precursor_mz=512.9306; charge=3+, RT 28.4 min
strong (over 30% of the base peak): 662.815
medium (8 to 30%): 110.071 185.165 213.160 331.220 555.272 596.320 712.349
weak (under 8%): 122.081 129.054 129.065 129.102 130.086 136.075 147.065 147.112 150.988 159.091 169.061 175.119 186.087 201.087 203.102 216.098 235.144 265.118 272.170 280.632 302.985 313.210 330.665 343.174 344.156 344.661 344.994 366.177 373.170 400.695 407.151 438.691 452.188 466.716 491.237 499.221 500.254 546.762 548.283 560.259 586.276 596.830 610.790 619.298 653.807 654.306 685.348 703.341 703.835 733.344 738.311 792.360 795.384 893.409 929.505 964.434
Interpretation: IVSQQATYEADRR (confidence 99%)
Elemental formula: C64H105N21O23; Precursor mass error: +0.5 ppm; Precursor neutral mass: 1535.770 Da
Fragment matches: y11^2 = 662.815 | a2 = 185.165 | y12^2 = 712.349 | y2 = 331.220 | b2 = 213.160 | y9^2 = 555.272 | y8^2 = 491.237 | y1 = 175.119 | y11-NH3^2 = 654.306 | int(SQ) = 216.098 | Imm-Y = 136.075 | y10^2 = 619.298 | y9-NH3^2 = 546.762 | y10-NH3^2 = 610.790 | y12-NH3^2 = 703.835 | y7-NH3 = 893.409 | int(TY) = 265.118 | y11-H2O^2 = 653.807 | int(SQQ) = 344.156 | y2-H2O = 313.210 | y12-H2O^2 = 703.341 | y6-NH3 = 792.360 | int(EA) = 201.087 | y4-NH3 = 500.254 | int(ADR) = 343.174

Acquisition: Taxon: Homo sapiens. The peptide ions were fragmented by HCD.